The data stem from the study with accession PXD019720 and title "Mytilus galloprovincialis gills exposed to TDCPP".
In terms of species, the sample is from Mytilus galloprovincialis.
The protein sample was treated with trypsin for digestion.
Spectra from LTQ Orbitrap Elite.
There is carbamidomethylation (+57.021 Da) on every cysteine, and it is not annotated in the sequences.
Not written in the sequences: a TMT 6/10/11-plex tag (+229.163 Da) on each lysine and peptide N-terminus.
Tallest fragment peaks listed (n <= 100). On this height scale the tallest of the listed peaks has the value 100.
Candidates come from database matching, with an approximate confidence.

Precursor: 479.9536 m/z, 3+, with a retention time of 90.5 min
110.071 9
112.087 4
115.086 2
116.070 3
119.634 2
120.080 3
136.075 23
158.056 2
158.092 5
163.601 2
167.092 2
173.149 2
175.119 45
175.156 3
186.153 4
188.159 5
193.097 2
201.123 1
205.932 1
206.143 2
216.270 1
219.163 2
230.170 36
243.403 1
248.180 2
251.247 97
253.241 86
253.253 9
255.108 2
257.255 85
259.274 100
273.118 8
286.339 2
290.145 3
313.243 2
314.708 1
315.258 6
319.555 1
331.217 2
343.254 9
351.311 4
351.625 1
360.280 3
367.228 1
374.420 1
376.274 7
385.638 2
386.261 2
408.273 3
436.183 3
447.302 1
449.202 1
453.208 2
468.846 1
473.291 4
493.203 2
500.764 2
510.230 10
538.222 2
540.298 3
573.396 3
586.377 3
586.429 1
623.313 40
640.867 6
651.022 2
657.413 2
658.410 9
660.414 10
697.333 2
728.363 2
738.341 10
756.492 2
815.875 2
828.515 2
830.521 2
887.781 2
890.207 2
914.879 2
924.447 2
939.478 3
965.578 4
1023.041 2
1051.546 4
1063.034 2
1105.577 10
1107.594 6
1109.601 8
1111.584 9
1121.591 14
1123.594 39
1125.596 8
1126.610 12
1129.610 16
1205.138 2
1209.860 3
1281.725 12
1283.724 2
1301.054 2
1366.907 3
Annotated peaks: y1 at 175.119, y5 at 623.313, cleaved tag at 230.170, imm Y at 136.075, y4 at 510.230, y6 at 738.341, b1 at 343.254, y2-NH3 at 273.118, a1 at 315.258, y1-NH3 at 158.092, imm R-NH3 at 112.087, y2 at 290.145, b3 2+ at 408.273, y3-NH3 at 436.183, y3 at 453.208, y4-NH3 at 493.203
Proposed sequence: LKDLGYDR
Match confidence: confident
Other possibilities: none
Mass error: -0.2 ppm | Cleavages seen: 7 of 7 | Taxon: Mytilus galloprovincialis | Observed mass: 1436.839 Da